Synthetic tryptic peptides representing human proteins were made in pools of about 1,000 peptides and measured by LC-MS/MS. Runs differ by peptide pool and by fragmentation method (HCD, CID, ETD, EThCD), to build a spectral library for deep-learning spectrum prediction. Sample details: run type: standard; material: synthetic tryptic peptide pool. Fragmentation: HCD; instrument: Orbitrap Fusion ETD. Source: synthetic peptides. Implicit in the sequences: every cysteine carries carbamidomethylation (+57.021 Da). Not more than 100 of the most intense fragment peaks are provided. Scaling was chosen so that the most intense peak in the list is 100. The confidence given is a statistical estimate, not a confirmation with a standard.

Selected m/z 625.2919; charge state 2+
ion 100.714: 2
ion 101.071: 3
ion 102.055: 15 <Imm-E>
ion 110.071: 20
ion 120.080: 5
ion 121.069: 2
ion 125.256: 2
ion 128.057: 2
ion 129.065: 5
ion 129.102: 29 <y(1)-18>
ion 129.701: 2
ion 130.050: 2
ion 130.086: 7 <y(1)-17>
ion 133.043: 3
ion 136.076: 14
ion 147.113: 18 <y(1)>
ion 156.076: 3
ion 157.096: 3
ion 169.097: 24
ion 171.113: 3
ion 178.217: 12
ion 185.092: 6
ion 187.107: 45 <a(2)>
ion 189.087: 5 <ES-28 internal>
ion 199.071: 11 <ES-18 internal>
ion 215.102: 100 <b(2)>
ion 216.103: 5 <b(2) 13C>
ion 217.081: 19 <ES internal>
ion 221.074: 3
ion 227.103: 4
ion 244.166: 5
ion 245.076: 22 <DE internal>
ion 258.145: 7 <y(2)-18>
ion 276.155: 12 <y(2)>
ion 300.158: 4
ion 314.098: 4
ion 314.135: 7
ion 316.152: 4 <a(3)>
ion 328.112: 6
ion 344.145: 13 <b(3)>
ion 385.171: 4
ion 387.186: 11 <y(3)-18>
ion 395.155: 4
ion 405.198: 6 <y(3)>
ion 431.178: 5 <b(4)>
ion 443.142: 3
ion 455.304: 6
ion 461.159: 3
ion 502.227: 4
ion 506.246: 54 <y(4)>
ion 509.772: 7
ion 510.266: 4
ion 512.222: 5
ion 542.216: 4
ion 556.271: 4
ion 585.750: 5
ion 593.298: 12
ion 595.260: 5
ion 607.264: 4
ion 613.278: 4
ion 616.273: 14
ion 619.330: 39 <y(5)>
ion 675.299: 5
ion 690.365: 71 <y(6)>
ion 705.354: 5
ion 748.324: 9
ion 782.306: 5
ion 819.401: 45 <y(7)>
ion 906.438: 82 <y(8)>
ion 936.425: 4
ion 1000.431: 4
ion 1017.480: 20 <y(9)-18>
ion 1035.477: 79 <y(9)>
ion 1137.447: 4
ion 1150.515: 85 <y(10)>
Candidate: VDESEALTEEK
ID confidence: almost certain
Alternatives: none
Formula: C51H84N12O24; Precursor error: -2.3 ppm; Backbone bonds with an ion: 10 of 10; Residues the ladder does not order: none